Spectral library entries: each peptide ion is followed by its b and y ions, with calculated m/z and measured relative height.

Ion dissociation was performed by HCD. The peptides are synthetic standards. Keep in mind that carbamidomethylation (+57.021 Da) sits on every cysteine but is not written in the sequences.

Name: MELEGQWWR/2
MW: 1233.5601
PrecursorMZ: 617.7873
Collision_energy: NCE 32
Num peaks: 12
175.12 15 y1
261.09 100 b2
361.20 15 y2
374.17 15 b3
487.75 2 y7++
503.22 2 b4
547.28 15 y3
675.34 5 y4
732.36 58 y5
861.40 45 y6
974.48 56 y7
1103.53 14 y8

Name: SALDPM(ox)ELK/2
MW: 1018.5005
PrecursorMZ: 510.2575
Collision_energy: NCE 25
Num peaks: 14
147.11 4 y1
159.08 47 b2
260.20 3 y2
272.16 18 b3
317.17 14 y5++
374.68 2 y6++
387.19 20 b4
431.22 24 y7++
466.74 3 y8++
633.33 100 y5
748.35 66 y6
861.44 68 y7
873.40 2 b8
932.48 2 y8

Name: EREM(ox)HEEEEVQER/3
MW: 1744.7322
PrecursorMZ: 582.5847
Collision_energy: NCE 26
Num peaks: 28
175.12 16 y1
266.15 1 y4++
286.15 2 b2
304.16 12 y2
350.15 45 b5++
395.19 1 y6++
414.67 100 b6++
432.22 32 y3
479.19 73 b7++
524.23 8 y8++
531.29 42 y4
543.71 51 b8++
562.23 11 b4
592.76 6 y9++
608.23 53 b9++
657.77 21 b10++
660.33 42 y5
666.28 17 y10++
699.29 33 b5
721.80 10 b11++
730.80 2 y11++
786.32 11 b12++
789.37 48 y6
828.33 4 b6
918.42 63 y7
957.37 2 b7
1047.46 15 y8
1215.46 2 b9

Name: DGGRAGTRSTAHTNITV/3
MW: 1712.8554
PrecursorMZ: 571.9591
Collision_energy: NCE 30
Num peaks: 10
110.07 6 H immonium
118.09 12 y1
219.13 65 y2
514.24 3 b6
515.75 12 b11++
584.28 47 b12++
634.81 24 b13++
691.83 100 b14++
748.37 59 b15++
798.90 12 b16++

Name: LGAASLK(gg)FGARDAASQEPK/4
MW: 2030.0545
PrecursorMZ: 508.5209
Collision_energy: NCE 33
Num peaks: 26
147.11 11 y1
171.11 18 b2
187.11 1 y3++
242.15 8 b3
244.17 51 y2
313.19 3 b4
400.22 5 b5
501.25 2 y9++
506.93 6 y13+++
536.77 4 y10++
544.62 3 y14+++
565.28 45 y11++
573.63 3 y15+++
588.30 6 y5
597.31 7 y16+++
620.99 2 y17+++
638.82 100 y12++
640.00 5 y18+++
659.34 4 y6
730.37 2 y7
755.44 2 b7
759.89 42 y13++
816.43 17 y14++
859.94 29 y15++
895.46 13 y16++
1276.63 2 y12

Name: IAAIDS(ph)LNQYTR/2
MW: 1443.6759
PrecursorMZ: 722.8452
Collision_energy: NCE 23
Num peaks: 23
175.12 15 y1
185.13 42 b2
256.17 64 b3
276.17 24 y2
369.25 28 b4
439.23 33 y3
484.28 20 b5
538.72 4 y8++
567.29 21 y4
595.27 28 y9++
630.78 100 y10++
681.33 49 y5
764.36 2 b7
794.42 13 y6
878.40 8 b8
961.41 29 y7
1006.46 9 b9
1076.44 88 y8
1169.52 8 b10
1189.52 28 y9
1260.56 23 y10
1270.57 4 b11
1331.60 6 y11

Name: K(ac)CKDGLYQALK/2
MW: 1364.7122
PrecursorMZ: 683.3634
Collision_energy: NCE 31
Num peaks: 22
147.11 75 y1
260.20 55 y2
331.14 63 b2
331.23 54 y3
454.22 13 b7++
459.24 8 b3
459.29 21 y4
518.25 40 b8++
553.77 45 b9++
574.27 39 b4
598.31 46 y10++
610.31 5 b10++
622.36 32 y5
631.29 10 b5
735.44 6 y6
744.37 37 b6
792.46 52 y7
907.49 96 y8
1035.58 100 y9
1106.53 40 b9
1195.61 39 y10
1219.61 21 b10